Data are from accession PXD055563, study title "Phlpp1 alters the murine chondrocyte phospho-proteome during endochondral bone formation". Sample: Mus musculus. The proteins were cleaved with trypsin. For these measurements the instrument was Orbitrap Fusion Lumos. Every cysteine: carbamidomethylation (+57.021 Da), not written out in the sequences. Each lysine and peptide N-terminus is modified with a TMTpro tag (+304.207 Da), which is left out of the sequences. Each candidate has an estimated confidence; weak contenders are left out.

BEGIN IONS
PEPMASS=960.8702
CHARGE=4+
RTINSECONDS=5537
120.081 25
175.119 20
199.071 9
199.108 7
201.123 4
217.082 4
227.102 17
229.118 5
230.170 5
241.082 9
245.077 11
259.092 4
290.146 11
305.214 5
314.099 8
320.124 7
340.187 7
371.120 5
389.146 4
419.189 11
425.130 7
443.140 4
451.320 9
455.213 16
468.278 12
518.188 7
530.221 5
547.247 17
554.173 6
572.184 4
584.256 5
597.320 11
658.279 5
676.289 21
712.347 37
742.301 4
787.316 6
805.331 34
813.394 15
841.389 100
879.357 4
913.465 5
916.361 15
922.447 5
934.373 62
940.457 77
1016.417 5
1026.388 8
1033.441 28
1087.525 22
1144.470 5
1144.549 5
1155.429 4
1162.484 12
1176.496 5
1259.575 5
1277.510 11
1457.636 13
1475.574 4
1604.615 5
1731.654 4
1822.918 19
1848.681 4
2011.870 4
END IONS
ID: YEDEVFGDS[+79.9663]EPELDEES[+79.9663]EDEVEEEQEDR 99%
Formula: C146[13C]7H225N33[15N]2O76P2; Explained intensity: 85%; Source protein: Ras GTPase-activating protein-binding protein 2 (G3bp2, P97379); Position in protein: 133-160; Taxon: Mus musculus; Precursor neutral mass: 3839.452 Da
Fragment ions:
| m/z | ion |
|---|---|
| 120.081 | F immonium |
| 175.119 | y1 |
| 199.108 | int EP-CO |
| 201.123 | int EV-CO |
| 217.082 | int ED-CO |
| 227.102 | int EP |
| 229.118 | int EV |
| 241.082 | int EE-H2O |
| 245.077 | int ED |
| 259.092 | int EE |
| 290.146 | y2 |
| 305.214 | tag ion |
| 320.124 | int FGD |
| 340.187 | int PEL |
| 419.189 | y3 |
| 455.213 | int PELD |
| 468.278 | b1 |
| 530.221 | y4-NH3 |
| 547.247 | y4 |
| 584.256 | int PELDE |
| 597.320 | b2 |
| 658.279 | y5-H2O |
| 676.289 | y5 |
| 712.347 | b3 |
| 787.316 | y6-H2O |
| 805.331 | y6 |
| 813.394 | a4 |
| 841.389 | b4 |
| 916.361 | y7-H2O |
| 922.447 | b5-H2O |
| 934.373 | y7 |
| 940.457 | b5 |
| 1016.417 | y8-NH3 |
| 1033.441 | y8 |
| 1087.525 | b6 |
| 1144.470 | y9-H2O |
| 1144.549 | b7 |
| 1162.484 | y9 |
| 1259.575 | b8 |
| 1277.510 | y10 |
| 1457.636 | b10-H3PO4 |
| 1475.574 | y12-H3PO4 |
| 1604.615 | y13-H3PO4 |
| 1848.681 | y15-H3PO4 |